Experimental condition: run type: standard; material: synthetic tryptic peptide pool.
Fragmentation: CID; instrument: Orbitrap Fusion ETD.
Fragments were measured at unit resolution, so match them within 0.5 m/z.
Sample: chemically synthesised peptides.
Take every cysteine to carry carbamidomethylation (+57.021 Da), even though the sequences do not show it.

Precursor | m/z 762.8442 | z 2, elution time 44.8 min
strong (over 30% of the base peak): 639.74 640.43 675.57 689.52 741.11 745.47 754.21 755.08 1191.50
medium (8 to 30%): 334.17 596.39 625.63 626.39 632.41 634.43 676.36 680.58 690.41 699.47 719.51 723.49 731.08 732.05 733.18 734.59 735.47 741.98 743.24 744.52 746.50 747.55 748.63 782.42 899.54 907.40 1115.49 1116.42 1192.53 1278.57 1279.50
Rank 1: WFYERFGEYVE
Probability correct: 0.99
Alternatives: nothing close
Formula: C75H93N15O20
Calculated monoisotopic mass: 1523.6721 Da
Bond coverage: 6 of 10
Observed mass: 1523.674 Da
Termini: one end was not made by the enzyme
Order not fixed by the main ion series: W1-F2, Y3-E4, F6-E8
Fragment matches: y6 743.24 | y7 899.54 | y9 1191.50 | b2 334.17 | b4 626.39 | b5 782.42 | b8 1115.49 | b9 1278.57 | b9^2+ 639.74 | b10^2+ 689.52 | y5 or y9^2+ 596.39 | precursor-H2O^2+ 754.21 | b8 M+1 1116.42 | y9 M+1 1192.53 | b9 M+1 1279.50